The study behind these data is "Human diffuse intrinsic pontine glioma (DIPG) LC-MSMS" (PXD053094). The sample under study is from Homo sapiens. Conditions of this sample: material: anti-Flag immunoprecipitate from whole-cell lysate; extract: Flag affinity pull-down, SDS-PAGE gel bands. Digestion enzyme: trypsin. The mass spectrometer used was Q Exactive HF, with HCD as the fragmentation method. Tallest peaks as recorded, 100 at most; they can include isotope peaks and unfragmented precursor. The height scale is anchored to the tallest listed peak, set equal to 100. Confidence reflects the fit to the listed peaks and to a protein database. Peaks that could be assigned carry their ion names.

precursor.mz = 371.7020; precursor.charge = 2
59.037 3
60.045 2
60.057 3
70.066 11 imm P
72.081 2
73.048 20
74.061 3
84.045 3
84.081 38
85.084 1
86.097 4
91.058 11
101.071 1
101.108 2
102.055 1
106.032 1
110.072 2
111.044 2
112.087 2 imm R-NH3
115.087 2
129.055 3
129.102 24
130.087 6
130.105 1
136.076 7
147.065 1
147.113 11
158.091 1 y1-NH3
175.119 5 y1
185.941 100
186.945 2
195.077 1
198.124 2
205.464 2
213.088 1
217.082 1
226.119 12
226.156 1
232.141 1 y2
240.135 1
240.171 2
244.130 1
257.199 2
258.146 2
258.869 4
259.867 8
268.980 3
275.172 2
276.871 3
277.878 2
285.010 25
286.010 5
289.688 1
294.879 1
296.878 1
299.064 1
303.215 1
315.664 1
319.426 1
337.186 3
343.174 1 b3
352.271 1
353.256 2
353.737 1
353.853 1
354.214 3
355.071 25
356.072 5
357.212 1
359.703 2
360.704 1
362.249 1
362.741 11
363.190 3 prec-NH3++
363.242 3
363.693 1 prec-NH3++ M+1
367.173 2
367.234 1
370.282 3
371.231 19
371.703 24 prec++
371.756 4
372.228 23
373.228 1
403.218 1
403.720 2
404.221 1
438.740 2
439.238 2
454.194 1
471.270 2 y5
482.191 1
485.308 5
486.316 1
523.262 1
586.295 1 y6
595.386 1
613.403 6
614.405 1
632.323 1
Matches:
* RDAPAGR (0.90)
Modifications: none
Chemical formula: C29H51N13O10
Explained intensity: 10%
Bonds covered: 5 of 6
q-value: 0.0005
From protein: Large ribosomal subunit protein uL2 (RPL8, P62917)
Residues: 227-233
Taxon: Homo sapiens
Neutral mass: 741.389 Da